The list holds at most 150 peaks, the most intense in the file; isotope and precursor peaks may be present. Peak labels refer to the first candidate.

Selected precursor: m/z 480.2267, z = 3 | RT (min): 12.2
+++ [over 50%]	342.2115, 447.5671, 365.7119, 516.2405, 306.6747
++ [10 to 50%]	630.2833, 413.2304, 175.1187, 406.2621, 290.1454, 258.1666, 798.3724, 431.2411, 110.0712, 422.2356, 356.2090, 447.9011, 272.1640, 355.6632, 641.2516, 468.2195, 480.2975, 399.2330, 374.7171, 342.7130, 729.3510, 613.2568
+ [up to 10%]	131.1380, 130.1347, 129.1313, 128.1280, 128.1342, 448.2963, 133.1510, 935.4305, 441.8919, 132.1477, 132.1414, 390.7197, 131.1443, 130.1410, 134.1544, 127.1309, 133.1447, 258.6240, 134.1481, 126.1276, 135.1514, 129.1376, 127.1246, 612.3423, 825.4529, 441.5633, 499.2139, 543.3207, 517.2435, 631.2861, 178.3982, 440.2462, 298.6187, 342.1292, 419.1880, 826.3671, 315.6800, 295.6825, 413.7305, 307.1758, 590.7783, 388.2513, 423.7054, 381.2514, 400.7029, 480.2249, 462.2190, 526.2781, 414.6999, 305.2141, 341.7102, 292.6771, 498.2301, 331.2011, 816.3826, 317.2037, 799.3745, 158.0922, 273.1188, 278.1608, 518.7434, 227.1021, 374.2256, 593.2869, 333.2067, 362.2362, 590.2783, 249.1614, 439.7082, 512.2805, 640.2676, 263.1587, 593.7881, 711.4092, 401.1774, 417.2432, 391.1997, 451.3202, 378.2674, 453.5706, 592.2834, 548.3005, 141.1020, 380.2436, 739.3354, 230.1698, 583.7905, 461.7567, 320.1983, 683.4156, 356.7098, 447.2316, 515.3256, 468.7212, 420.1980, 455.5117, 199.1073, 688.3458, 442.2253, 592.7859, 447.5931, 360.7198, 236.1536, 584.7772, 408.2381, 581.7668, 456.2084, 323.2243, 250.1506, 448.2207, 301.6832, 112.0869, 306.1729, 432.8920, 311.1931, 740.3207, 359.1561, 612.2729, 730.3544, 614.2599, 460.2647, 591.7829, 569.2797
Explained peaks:
imm(H) 110.0712
imm(R-NH3) 112.0869
tag reporter 126.1276
tag reporter 127.1246
tag reporter 127.1309
tag reporter 128.1280
tag reporter 128.1342
tag reporter 129.1313
tag reporter 129.1376
tag reporter 130.1347
tag reporter 130.1410
tag reporter 131.1380
tag reporter 131.1443
tag reporter 132.1414
tag reporter 132.1477
tag reporter 133.1447
tag reporter 133.1510
tag reporter 134.1481
tag reporter 134.1544
tag reporter 135.1514
y1-NH3+ 158.0922
y1+ 175.1187
internal PE-CO 199.1073
internal PE 227.1021
y4++ 258.6240
b2-H2O++ 263.1587
b2++ 272.1640
y2-NH3+ 273.1188
y2+ 290.1454
cleaved tag 305.2141
b3-H3PO4++ 306.6747
b3-H3PO4++ isotope 307.1758
internal PED 342.1292
b3++ 355.6632
b4-H3PO4++ 356.2090
b4-H3PO4++ isotope 356.7098
a1+ 378.2674
y3-H2O+ 401.1774
b1+ 406.2621
b5-H3PO4++ 413.2304
b5-H3PO4++ isotope 413.7305
y3+ 419.1880
precursor-H3PO4+++ 447.5671
precursor-H3PO4+++ isotope 447.9011
b6-H3PO4++ 461.7567
b5++ 462.2190
y8-H3PO4++ 468.2195
y8-H3PO4++ isotope 468.7212
precursor+++ 480.2249
y4-H2O+ 498.2301
y4-NH3+ 499.2139
a2+ 515.3256
y4+ 516.2405
y4+ isotope 517.2435
b7-H3PO4++ 526.2781
b2+ 543.3207
b8-H3PO4++ 583.7905
y5-H2O+ 612.2729
b3-H3PO4+ 612.3423
y5-NH3+ 613.2568
y5-NH3+ isotope 614.2599
y5+ 630.2833
y5+ isotope 631.2861
b4-H3PO4+ 711.4092
y6+ 729.3510
y6+ isotope 730.3544
y7-H3PO4+ 798.3724
y7-H3PO4+ isotope 799.3745
b5-H3PO4+ 825.4529
y8-H3PO4+ 935.4305
Call: [TMTpro]-THS[Phospho]VNPEDR (0.99)
Mods: a TMTpro tag on the N-terminus and phosphorylation on S3 | Formula: C50[13C]7H93N16[15N]2O23P | Calculated monoisotopic mass: 1437.6574 Da | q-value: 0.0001 | Protein: Putative Polycomb group protein ASXL2 (ASXL2, Q76L83) | Taxon: Homo sapiens | Residues whose order the peaks leave open: none

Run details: Sample from Homo sapiens. The sample: extract: phosphopeptide enrichment (Fe-NTA). The proteins underwent trypsin digestion. Setup: Orbitrap Fusion Lumos, HCD.